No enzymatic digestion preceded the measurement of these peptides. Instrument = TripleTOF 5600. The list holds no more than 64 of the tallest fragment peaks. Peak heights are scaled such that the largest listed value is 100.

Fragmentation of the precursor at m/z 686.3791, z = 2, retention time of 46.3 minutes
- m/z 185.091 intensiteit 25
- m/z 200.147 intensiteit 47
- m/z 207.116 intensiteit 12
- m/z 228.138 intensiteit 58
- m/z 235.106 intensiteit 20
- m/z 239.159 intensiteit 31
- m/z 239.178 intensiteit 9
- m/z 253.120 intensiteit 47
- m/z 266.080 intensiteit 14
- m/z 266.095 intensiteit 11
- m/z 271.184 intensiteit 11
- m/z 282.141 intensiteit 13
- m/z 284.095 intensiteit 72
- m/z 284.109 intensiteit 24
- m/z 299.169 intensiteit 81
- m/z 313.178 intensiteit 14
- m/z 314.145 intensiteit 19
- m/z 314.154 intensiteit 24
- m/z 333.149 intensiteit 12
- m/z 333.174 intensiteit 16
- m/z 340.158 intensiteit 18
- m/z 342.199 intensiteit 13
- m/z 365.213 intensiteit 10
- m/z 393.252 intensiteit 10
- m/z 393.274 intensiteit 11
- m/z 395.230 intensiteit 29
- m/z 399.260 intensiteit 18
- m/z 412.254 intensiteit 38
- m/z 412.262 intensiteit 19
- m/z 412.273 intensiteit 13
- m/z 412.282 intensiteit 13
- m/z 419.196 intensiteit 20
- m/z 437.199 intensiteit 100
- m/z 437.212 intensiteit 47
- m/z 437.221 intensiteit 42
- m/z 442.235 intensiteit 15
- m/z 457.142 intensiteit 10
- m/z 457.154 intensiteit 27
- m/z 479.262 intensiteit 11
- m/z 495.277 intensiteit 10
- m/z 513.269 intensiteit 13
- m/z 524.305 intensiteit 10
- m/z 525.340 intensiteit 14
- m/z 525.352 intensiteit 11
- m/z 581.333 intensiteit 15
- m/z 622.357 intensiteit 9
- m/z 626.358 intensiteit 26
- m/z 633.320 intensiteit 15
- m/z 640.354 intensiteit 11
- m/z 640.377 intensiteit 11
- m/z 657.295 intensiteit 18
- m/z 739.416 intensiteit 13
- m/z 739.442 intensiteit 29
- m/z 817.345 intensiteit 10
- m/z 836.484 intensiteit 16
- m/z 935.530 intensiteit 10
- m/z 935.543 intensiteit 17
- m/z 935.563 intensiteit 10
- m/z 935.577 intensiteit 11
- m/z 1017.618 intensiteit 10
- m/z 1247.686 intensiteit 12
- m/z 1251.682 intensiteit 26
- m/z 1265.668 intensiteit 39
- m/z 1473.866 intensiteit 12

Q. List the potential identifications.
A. NIAIIDVPVPSFS [0.99]

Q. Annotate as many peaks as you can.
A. 437.199 (y4), 299.169 (b3), 228.138 (b2), 253.120 (y2), 412.254 (b4), 395.230 (b4-NH3), 739.442 (b7), 419.196 (y4-H2O), 235.106 (y2-H2O), 836.484 (b8), 633.320 (y6), 525.340 (b5), 282.141 (b3-NH3), 640.377 (b6), 393.252 (int VPVP), 935.563 (b9), 622.357 (b6-H2O)

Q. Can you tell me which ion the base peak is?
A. mz=437.199; ion=y4; description=the last 4 residues (PSFS), charge 1+